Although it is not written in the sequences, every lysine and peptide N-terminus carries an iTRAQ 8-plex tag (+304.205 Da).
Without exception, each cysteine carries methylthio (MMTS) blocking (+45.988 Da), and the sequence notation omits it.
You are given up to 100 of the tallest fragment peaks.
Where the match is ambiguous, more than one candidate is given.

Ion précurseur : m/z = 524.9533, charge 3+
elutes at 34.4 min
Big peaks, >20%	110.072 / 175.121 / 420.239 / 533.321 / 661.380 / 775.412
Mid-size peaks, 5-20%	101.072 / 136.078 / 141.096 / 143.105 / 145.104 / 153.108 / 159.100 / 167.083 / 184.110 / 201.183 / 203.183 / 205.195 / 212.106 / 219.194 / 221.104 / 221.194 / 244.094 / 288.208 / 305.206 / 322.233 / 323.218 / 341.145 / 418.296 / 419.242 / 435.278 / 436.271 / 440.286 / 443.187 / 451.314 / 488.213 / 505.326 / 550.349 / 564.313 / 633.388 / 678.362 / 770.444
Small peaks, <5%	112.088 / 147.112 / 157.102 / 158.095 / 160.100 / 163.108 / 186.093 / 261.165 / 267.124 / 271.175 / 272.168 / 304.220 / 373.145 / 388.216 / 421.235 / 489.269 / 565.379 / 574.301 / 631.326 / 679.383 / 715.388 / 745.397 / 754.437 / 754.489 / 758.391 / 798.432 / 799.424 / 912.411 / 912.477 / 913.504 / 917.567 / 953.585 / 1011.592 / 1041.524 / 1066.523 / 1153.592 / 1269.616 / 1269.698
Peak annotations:
- 175.121: y1 +R
- 288.208: y2 +I
- 435.278: y3 +F
- 564.313: y4 +E
- 678.362: y5 +N
- 775.412: y6 +P
- 388.216: y6^2
- 912.477: y7 +H
- 1153.592: y9 +LQ
- 420.239: b1 +D
- 533.321: b2 +L
- 661.380: b3 +Q
- 798.432: b4 +H
- 158.095: y1-NH3
- 271.175: y2-NH3
- 758.391: y6-NH3
- 505.326: a2
- 633.388: a3
- 770.444: a4
- 184.110: PN-CO internal
- 212.106: PN internal
- 244.094: NE internal
- 341.145: PNE internal
- 488.213: PNEF internal
- 101.072: Q immonium
- 110.072: H immonium
- 112.088: R-NH3 immonium
Candidate: DLQHPNEFIR 0.99
Cleavages seen: 9 of 9; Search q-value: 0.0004; Protein match: Coatomer subunit beta (COPB1, P53618); Residues: 108-117; Taxon: Homo sapiens; Order not fixed by the main ion series: none

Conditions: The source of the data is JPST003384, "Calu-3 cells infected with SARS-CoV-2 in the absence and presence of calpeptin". The specimen is from Homo sapiens. The peptides come from proteins digested with trypsin. Acquired on TripleTOF 5600.